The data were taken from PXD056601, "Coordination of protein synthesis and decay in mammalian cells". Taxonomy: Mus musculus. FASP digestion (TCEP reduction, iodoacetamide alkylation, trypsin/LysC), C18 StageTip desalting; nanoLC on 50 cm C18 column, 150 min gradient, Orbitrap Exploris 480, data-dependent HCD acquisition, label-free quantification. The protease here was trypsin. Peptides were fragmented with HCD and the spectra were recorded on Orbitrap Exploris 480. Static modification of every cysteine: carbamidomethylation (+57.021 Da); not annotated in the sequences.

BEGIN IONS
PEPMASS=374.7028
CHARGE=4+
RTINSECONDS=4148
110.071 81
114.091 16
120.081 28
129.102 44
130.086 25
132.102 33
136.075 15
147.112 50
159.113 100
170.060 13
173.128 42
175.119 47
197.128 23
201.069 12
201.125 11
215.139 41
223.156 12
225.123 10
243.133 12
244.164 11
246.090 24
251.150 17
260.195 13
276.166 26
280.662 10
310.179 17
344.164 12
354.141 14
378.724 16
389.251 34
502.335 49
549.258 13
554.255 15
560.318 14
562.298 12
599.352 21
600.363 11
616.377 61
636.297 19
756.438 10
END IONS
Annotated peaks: 147.11 y1 +K, 310.18 y2 +Y, 560.32 y4 +HI, 280.66 y4^2, 756.44 y6 +PV, 378.72 y6^2, 129.10 y1-H2O, 130.09 y1-NH3, 159.11 a2, 354.14 internal-HTD, 110.07 immonium H, 136.08 immonium Y
ID: SVSIHTDPVHIYK, 90%
Modified residues: none; Calculated mass: 1494.7831 Da; Precursor error: -0.7 ppm; Explained intensity: 38%; Bonds covered: 4 of 12; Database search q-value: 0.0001; Protein match: IQ motif containing GTPase activating protein 3 (Iqgap3, F8VQ29); Protein's organism: Mus musculus; Measured neutral mass: 1494.782 Da